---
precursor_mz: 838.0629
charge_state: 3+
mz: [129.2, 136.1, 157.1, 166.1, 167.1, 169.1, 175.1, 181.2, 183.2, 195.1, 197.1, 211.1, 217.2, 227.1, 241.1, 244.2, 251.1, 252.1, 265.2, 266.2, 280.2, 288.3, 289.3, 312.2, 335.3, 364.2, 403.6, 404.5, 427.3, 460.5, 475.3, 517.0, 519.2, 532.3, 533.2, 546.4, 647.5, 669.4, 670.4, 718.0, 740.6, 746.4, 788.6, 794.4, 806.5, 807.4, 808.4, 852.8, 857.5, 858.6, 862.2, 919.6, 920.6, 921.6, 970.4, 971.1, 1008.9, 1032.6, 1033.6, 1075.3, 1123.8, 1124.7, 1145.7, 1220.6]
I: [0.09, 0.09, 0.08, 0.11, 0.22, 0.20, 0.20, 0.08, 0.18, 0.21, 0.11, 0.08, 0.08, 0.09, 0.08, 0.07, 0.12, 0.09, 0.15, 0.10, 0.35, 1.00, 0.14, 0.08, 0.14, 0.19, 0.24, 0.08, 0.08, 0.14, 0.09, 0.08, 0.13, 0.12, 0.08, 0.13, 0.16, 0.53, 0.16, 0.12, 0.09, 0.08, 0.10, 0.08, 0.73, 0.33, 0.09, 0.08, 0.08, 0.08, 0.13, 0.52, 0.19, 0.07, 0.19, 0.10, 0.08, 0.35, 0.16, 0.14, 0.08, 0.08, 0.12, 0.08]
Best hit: VPS[+79.9663]PLTDEEGDFILIHHEDLR, high
PTMs: phosphorylation on S3
Calculated mass: 2511.1683 Da
Explained intensity: 55%
Protein: Coiled-coil and C2 domain-containing protein 1B (Cc2d1b, Q8BRN9)
Protein positions: 581-601
Precursor neutral mass: 2511.167 Da
Residues whose order the peaks leave open: V1-P2, P4-L5, T6-D7, E8-D11, E18-D19
Labelled peaks: y1 = 175.1; y2 = 288.3; y4 = 532.3; y5 = 669.4; y5(2+) = 335.3; y6 = 806.5; y8 = 1032.6; y8(2+) = 517.0; y9 = 1145.7; y14(2+) = 862.2; y16(2+) = 970.4; y18(2+) = 1075.3; b2 = 197.1; b3 = 364.2; b11 = 1220.6; y1-H2O = 157.1; a2 = 169.1; y7(2+) or b8(2+) = 460.5; y13-H2O(2+) or b14-H2O(2+) = 788.6; y7 or y15(2+) = 919.6; y5 isotope = 670.4; y6 isotope = 807.4; y8 isotope = 1033.6

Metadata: Sample species: Mus musculus. The measurements were made on Orbitrap Fusion Lumos. Fragment m/z values are accurate only to about 0.5.